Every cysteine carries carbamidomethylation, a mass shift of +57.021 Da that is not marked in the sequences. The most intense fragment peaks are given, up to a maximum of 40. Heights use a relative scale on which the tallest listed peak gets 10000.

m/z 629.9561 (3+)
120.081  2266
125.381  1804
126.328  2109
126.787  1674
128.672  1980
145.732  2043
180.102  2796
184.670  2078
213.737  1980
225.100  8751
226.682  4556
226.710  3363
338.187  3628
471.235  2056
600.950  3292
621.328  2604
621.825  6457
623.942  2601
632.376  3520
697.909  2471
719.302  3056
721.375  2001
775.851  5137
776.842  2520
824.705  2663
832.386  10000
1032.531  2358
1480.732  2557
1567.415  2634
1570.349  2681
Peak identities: 225.100 is b2, 338.187 is b3, 600.950 is y15^3+, 623.942 is prec-18^3+, 632.376 is y6, 719.302 is y12^2+, 775.851 is y13^2+, 832.386 is y14^2+
Putative peptide: SHLLNCCPHDVLSGTR plus a sodium ion in place of a proton (+21.982 Da), site not determined
Match probability: 40%

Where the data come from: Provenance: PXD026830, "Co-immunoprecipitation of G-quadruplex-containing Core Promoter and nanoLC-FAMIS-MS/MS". Source organism: Homo sapiens. Experimental condition: strain: HEK293T; material: nuclear extract; extract: pull-down with biotinylated G4-containing core promoter DNA; treatment: vehicle (DMSO). The digestion used trypsin. Fragmentation was carried out by HCD, with Orbitrap Exploris 480 as the instrument.